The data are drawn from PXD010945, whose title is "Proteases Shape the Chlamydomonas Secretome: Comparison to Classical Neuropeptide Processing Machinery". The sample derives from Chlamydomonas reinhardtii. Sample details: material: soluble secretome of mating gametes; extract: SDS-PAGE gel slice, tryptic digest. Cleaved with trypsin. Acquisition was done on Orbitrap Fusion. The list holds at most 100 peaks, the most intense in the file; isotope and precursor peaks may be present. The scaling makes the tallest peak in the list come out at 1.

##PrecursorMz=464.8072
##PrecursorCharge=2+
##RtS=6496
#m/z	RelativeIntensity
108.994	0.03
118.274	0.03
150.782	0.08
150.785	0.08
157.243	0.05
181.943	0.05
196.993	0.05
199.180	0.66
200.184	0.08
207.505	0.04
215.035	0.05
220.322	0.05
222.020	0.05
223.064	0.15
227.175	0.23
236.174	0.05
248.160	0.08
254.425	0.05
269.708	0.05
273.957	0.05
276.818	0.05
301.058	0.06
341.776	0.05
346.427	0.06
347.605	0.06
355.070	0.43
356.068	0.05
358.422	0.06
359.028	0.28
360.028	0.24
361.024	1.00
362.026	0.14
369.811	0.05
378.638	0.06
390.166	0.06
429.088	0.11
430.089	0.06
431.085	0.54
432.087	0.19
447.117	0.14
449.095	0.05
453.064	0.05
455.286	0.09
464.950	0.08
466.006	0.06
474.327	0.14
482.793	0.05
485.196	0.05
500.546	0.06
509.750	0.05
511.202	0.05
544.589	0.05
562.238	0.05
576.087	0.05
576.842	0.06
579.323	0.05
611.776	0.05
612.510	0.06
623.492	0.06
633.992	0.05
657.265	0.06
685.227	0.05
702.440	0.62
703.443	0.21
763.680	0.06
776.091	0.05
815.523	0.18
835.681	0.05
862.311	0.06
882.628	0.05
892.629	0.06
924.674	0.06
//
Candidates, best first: {"LLLDLLTK": "95%"}
PTMs: none; Matched intensity: 27%; Protein match: COP-II coat subunit (CHLRE_01g035850v5, A0A2K3E722); Species: Chlamydomonas reinhardtii; Observed mass: 927.600 Da
Fragment annotation:
ion	m/z
a2+	199.180
a2+ isotope	200.184
b2+	227.175
y2+	248.160
b4+	455.286
y4+	474.327
y6+	702.440
y6+ isotope	703.443
y7+	815.523